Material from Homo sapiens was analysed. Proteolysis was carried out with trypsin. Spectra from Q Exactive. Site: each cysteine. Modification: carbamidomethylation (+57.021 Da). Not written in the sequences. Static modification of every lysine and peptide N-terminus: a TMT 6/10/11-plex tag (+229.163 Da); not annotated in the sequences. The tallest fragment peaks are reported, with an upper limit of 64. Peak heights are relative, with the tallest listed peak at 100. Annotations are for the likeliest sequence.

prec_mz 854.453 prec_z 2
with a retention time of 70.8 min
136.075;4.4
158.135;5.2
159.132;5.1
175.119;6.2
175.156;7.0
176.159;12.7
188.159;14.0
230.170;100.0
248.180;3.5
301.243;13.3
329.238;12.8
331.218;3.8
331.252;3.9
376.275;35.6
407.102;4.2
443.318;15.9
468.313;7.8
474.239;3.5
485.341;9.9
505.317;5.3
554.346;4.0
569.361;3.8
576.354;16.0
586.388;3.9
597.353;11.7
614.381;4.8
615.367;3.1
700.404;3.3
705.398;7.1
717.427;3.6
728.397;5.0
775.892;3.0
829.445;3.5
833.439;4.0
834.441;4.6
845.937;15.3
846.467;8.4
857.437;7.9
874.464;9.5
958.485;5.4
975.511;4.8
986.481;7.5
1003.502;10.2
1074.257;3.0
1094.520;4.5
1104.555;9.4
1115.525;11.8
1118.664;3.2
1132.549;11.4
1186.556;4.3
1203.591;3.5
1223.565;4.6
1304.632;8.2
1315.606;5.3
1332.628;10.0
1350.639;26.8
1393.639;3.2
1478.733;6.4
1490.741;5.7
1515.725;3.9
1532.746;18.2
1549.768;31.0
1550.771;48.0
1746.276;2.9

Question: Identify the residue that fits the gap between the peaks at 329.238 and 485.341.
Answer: The spacing comes out at 156.103. That corresponds to arginine (R), residue mass 156.101.

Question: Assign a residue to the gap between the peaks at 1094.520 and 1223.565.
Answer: The spacing comes out at 129.045. That corresponds to glutamate (E), residue mass 129.043.

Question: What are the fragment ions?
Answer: 376.275 = y1 | 505.317 = y2 | 576.354 = y3 | 705.398 = y4 | 834.441 = y5 | 1094.520 = y7 | 1223.565 = y8 | 329.238 = b1 | 485.341 = b2 | 614.381 = b3 | 874.464 = b5 | 1003.502 = b6 | 1132.549 = b7 | 1203.591 = b8 | 1332.628 = b9 | 468.313 = b2-NH3 | 597.353 = b3-NH3 | 728.397 = b4-NH3 | 857.437 = b5-NH3 | 986.481 = b6-NH3 | 1115.525 = b7-NH3 | 1186.556 = b8-NH3 | 1315.606 = b9-NH3 | 301.243 = a1 | 586.388 = a3 | 846.467 = a5 | 975.511 = a6 | 1104.555 = a7 | 1304.632 = a9 | 845.937 = precursor-NH3^2 | 230.170 = cleaved tag

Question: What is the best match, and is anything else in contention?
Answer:
1) VREMEEEAEK | very high, 99%

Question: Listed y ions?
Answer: y1, y2, y3, y4, y5, y7 and y8.